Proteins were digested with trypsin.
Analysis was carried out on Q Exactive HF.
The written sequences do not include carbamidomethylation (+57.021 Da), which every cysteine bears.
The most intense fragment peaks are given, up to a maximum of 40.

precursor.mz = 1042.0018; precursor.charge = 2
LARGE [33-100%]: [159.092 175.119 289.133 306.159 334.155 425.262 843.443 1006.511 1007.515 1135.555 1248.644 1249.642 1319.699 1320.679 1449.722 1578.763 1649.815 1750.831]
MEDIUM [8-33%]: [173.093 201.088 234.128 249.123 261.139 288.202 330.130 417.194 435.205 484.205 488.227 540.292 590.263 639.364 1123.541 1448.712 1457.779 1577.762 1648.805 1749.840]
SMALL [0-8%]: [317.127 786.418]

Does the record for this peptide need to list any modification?
No, nothing to report.

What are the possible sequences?
WFTAEEALEYGFVDHIR, 99%

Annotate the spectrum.
y3 (425.262); imm(W) (159.092); a2 (306.159); y8 M+1 (1007.515); y7 (843.443); y8 (1006.511); y9 (1135.555); y1 (175.119); y10 M+1 (1249.642); y10 (1248.644); y11 (1319.699); b2 (334.155); y12 (1448.712); b3 (435.205); y13 (1577.762); int(TA) (173.093); int(AEE) (330.130); int(AE) (201.088); y15 (1749.840); b3-18 (417.194); y4 (540.292); y14 (1648.805); y2 (288.202); y5 (639.364); b4-18 (488.227); int(FT) (249.123); y6 (786.418)

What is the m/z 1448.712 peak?
m/z 1448.712 corresponds to y12, i.e. the last 12 residues (EALEYGFVDHIR), charge 1+.

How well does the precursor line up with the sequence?
That is an error of +2.1 ppm, since the calculated m/z is 1041.9996.

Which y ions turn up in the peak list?
y1, y2, y3, y4, y5, y6, y7, y8, y9, y10, y11, y12, y13, y14 and y15.

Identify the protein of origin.
ATP-dependent Clp protease proteolytic subunit (NMQ05_07515, A0ACD4B9Y4, Microbacterium maritypicum), residues 165 to 181.